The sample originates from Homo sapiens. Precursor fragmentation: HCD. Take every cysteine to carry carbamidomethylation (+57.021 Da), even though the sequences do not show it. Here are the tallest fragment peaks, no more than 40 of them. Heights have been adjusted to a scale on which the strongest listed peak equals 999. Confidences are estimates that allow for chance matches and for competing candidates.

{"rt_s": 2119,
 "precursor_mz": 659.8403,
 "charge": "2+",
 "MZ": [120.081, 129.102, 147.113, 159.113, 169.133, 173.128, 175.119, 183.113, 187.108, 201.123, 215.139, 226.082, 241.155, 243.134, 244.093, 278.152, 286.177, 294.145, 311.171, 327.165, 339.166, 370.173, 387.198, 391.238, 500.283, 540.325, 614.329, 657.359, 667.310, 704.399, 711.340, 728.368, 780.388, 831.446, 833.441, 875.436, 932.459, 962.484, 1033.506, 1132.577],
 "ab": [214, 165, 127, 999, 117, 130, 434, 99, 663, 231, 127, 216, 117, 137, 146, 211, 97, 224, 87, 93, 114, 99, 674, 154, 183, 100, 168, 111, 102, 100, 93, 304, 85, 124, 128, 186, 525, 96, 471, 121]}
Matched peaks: 120.081 = F immonium; 159.113 = a2; 173.128 = internal VT-CO; 175.119 = y1; 183.113 = internal VT-H2O; 187.108 = b2; 201.123 = internal VT; 286.177 = b3; 370.173 = y3-NH3; 387.198 = y3; 500.283 = y4; 614.329 = y5; 711.340 = y6-NH3; 728.368 = y6; 875.436 = y7; 932.459 = y8; 1033.506 = y9; 1132.577 = y10
Peptide call: SVVTGFNNLPDR
How sure: very strong
Other contenders: none close
PTMs: none | Formula: C57H91N17O19 | Calculated monoisotopic mass: 1317.6677 Da | Precursor mass error: -1.3 ppm | Intensity explained: 66% | Measured neutral mass: 1317.666 Da | Order not fixed by the main ion series: S1-V2, P10-D11